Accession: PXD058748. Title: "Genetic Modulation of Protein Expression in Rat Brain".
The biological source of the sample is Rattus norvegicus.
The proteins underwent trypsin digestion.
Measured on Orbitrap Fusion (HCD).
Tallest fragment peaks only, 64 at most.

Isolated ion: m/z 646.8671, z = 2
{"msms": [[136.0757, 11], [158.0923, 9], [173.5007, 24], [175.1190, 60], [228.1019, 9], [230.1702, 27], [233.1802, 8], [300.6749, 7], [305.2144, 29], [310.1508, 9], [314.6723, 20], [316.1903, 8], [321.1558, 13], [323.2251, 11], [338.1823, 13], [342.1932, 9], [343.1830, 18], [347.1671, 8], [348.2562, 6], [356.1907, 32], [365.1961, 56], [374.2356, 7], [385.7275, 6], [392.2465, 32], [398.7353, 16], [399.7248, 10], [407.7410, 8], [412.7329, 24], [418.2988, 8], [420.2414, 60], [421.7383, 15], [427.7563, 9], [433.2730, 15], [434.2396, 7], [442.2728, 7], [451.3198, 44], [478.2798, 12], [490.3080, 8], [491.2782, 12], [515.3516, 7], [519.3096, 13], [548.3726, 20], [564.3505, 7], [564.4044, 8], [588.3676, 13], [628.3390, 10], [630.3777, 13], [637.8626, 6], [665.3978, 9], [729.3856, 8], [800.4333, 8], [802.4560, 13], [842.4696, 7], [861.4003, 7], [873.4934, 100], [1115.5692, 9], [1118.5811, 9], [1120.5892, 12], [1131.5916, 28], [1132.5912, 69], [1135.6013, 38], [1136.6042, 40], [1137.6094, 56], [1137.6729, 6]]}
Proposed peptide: [TMTpro]-DAHTLIYR - 99%
Monoisotopic mass: 1291.7209 Da
Precursor error: -1.0 ppm
Explained intensity: 46%
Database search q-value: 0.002
Protein: Mitochondrial ribosomal protein L39 (Mrpl39, A0A8I6A9P7)
Measured neutral mass: 1291.720 Da
Fragment matches:
- 873.4934: y7
- 420.2414: b1
- 175.1190: y1
- 365.1961: b4++
- 356.1907: b4-H2O++
- 392.2465: a1
- 305.2144: whole tag
- 412.7329: b5-H2O++
- 421.7383: b5++
- 321.1558: y2-NH3
- 802.4560: y6
- 338.1823: y2
- 491.2782: b2
- 478.2798: b6++
- 136.0757: imm. Y
- 628.3390: b3
- 665.3978: y5
- 158.0923: y1-NH3
- 310.1508: internal-AHT
- 729.3856: b4
- 564.3505: y4
- 842.4696: b5
- 434.2396: y3-NH3
- 637.8626: precursor-H2O++